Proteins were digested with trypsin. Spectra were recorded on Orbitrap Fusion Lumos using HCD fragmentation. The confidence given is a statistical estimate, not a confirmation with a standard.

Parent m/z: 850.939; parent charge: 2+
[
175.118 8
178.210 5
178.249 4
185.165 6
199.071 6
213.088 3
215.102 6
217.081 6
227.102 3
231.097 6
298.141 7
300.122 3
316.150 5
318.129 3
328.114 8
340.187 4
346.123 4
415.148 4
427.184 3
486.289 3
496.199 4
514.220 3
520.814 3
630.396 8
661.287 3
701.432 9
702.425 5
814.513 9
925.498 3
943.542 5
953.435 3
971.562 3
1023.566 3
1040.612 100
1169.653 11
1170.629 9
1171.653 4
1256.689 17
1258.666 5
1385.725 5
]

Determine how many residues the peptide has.
16 residues long.

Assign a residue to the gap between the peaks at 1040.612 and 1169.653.
It works out to 129.041, which fits glutamate (E) (residue mass 129.043).

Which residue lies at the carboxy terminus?
Arginine, R.

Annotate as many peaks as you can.
175.118 -> y1 | 630.396 -> y6 | 701.432 -> y7 | 814.513 -> y8 | 1040.612 -> y10 | 520.814 -> y10++ | 1169.653 -> y11 | 1256.689 -> y12 | 1385.725 -> y13 | 215.102 -> b2 | 316.150 -> b3 | 298.141 -> b3-H2O | 427.184 -> b4-H2O | 514.220 -> b5-H2O | 199.071 -> int DT-H2O | 213.088 -> int TE-H2O | 217.081 -> int DT | 227.102 -> int EP | 231.097 -> int TE | 318.129 -> int TES | 328.114 -> int DTE-H2O | 340.187 -> int PEL | 346.123 -> int DTE

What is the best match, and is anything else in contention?
1. VDTESEPELASALAIR - 0.99

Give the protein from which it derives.
Uncharacterized protein (I4F81_003473, A0ACC3BSI3, Pyropia yezoensis), residues 302 to 317.

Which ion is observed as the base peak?
The ion observed at m/z 1040.612 is y10. It represents the last 10 residues (PELASALAIR), charge 1+.

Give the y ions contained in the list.
y1, y6, y7, y8, y10, y11, y12 and y13.